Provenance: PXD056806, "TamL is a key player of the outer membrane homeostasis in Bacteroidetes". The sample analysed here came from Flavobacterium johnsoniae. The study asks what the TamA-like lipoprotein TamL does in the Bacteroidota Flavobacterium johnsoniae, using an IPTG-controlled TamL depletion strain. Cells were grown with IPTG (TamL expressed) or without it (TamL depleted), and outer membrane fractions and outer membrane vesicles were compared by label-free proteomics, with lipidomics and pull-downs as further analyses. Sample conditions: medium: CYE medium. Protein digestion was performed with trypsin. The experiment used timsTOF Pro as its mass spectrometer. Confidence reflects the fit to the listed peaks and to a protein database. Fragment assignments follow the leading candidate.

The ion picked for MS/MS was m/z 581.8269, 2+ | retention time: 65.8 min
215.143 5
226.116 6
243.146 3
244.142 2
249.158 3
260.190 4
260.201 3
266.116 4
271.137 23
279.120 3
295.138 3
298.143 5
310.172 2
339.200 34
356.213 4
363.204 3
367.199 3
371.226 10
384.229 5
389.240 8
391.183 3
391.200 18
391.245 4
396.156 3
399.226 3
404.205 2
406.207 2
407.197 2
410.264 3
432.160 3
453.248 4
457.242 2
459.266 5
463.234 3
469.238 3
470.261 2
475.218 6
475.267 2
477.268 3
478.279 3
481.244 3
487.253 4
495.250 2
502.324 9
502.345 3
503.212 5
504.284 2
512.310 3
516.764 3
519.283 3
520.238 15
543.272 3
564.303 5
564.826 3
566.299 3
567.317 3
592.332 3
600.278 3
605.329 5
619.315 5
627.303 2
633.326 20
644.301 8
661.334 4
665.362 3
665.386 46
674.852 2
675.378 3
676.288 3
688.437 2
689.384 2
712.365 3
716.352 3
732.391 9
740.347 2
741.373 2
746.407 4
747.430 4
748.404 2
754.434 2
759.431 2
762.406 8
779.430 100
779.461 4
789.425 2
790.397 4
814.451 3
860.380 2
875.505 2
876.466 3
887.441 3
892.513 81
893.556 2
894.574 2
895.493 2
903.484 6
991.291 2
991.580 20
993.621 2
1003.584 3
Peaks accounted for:
  243.146 a3+
  260.201 y2+
  271.137 b3+
  367.199 b4-NH3+
  371.226 y3-H2O+
  384.229 b4+
  389.240 y3+
  391.200 int. INY
  481.244 b5-NH3+
  502.324 y4+
  504.284 int. INYL
  519.283 int. YLEI
  520.238 int. NYLE
  644.301 b6-NH3+
  661.334 b6+
  665.386 y5+
  762.406 y6-NH3+
  779.430 y6+
  892.513 y7+
  991.580 y8+
Likeliest peptide: GNVINYLEIK - high
PTMs: none
Elemental formula: C53H87N13O16
Monoisotopic mass: 1161.6394 Da
Error: -0.1 ppm
Explained intensity: 55%
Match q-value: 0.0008
Organism: Flavobacterium johnsoniae
Measured neutral mass: 1161.639 Da
Order not fixed by the main ion series: G1-N2, I9-K10